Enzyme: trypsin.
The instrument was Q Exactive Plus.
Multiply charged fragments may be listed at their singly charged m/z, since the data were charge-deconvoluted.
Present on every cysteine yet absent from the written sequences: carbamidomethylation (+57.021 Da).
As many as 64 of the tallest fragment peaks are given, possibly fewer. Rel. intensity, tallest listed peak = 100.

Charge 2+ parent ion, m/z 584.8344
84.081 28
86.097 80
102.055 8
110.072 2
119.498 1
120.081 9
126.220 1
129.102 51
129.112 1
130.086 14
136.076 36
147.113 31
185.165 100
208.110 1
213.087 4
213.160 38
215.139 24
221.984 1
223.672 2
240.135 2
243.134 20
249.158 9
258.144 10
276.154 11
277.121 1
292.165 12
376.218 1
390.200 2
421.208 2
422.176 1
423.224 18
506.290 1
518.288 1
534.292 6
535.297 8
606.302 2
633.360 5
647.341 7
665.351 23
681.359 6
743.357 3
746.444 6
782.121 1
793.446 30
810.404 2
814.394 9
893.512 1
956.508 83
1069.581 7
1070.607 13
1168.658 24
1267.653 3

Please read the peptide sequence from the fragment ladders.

Precursor: m/z 584.8344; charge: 2+; neutral mass: 1167.654 Da.

y series, read from the C-terminus, starting from water plus a proton (19.018):
y1 147.113: +128.095 = K
y2 276.154: +129.041 = E
y3 423.224: +147.070 = F
y5 665.351: +242.127 = a mass that would fit E + L/I, or K + N
y6 793.446: +128.095 = K
y7 956.508: +163.062 = Y
Gap between the last y ion and the whole peptide (MH+): 212.15 = a mass that would fit L/I + V

With a proton (1.007) as the starting point, the b ladder from the N-terminus reads:
b2 213.160: +212.153 = a mass that would fit L/I + V
b? 633.360: +420.200 = residues not identified by this step
b? 746.444: +113.084 = L/I
b? 893.512: +147.068 = F
From the final b ion to the full peptide (MH+, water subtracted): 257.14 = a mass that would fit E + K, or R + T

Across the two ladders, b 633.360 to the complement of y 665.351: 129.04 = E

Result: [212.153 Da]YKELFEK, incomplete where a mass is shown. Each L may be isoleucine.

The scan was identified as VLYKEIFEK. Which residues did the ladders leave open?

VL weighs 212.152, for the gap of 212.153.
Whole peptide: calculated 1167.654 Da, measured 1167.654.

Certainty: 99%
Peak labels: 185.165 a2 | 956.508 y7 | 86.097 immonium L/I | 129.102 y1-H2O | 213.160 b2 | 136.076 immonium Y | 147.113 y1 | 793.446 y6 | 84.081 immonium K-NH3 | 1168.658 prec | 215.139 int EI-CO | 665.351 y5 | 243.134 int EI | 423.224 y3 | 130.086 y1-NH3 | 292.165 int YK | 276.154 y2 | 258.144 y2-H2O | 120.081 immonium F | 102.055 immonium E | 535.297 y8²⁺ | 647.341 y5-H2O | 746.444 b6 | 534.292 int LYKE | 633.360 b5 | 390.200 int EIF | 421.208 int YKE | 277.121 int FE | 893.512 b7